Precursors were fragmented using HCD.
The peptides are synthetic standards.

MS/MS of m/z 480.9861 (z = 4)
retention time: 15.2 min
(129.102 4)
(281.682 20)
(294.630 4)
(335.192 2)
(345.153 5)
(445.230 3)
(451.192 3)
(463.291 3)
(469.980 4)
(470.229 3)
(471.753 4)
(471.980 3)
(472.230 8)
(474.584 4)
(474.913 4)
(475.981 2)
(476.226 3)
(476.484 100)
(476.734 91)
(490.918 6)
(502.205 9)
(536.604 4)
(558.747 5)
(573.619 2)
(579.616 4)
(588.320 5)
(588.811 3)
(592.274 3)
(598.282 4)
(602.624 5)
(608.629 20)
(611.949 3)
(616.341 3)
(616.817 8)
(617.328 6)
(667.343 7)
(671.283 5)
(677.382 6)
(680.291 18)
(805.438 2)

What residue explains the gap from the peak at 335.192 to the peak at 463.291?
The separation is 128.099, consistent with lysine (K) at residue mass 128.095.

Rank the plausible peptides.
PSEHHTGPC[+57.0215]LQDVKSTK
Match probability: 99%
Not ruled out: n/a

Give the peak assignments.
129.102 → y_1-H2O
281.682 → y_5 2+
294.630 → b_5 2+
335.192 → y_3
345.153 → b_6 2+
445.230 → y_12 3+
451.192 → b_4
463.291 → y_4
476.484 → p-H2O 4+
476.734 → p-NH3 4+
490.918 → y_13 3+
502.205 → b_9 2+
536.604 → y_14 3+
558.747 → b_10 2+
579.616 → y_15 3+
592.274 → b_16 3+
608.629 → y_16 3+
616.817 → y_11 2+
667.343 → y_12 2+
671.283 → b_6-H2O
677.382 → y_6
680.291 → b_12 2+
805.438 → y_7

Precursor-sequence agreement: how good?
The calculated m/z comes out at 480.9863, for an error of -0.3 ppm.

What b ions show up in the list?
b4, b5, b6, b9, b10, b12 and b16.